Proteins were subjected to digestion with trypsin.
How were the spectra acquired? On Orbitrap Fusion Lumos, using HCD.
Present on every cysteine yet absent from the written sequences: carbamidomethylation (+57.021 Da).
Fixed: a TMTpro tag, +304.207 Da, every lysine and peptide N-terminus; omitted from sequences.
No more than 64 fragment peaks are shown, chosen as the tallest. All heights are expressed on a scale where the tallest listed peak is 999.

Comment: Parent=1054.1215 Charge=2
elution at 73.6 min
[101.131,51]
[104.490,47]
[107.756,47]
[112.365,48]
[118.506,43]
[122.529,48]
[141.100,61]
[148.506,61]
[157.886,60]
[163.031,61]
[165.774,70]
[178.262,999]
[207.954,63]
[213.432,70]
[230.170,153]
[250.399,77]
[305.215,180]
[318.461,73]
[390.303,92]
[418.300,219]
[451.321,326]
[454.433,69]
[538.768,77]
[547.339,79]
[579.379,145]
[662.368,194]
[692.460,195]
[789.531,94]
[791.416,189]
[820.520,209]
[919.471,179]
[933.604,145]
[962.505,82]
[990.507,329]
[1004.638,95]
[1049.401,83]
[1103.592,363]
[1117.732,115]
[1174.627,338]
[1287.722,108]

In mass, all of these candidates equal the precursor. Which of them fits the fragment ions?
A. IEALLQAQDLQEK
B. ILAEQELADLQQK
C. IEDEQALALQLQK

C; IEDEQALALQLQK. Matches among the b and y ions: 3 for A, 5 for B and 16 for C.

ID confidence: firm
Assignments:
tag ion	305.22
a1	390.30
b1	418.30
y1	451.32
b2	547.34
y2	579.38
b3	662.37
y3	692.46
b4	791.42
y4	820.52
b5	919.47
y5	933.60
a6	962.51
b6	990.51
y6	1004.64
b7	1103.59
y7	1117.73
b8	1174.63
b9	1287.72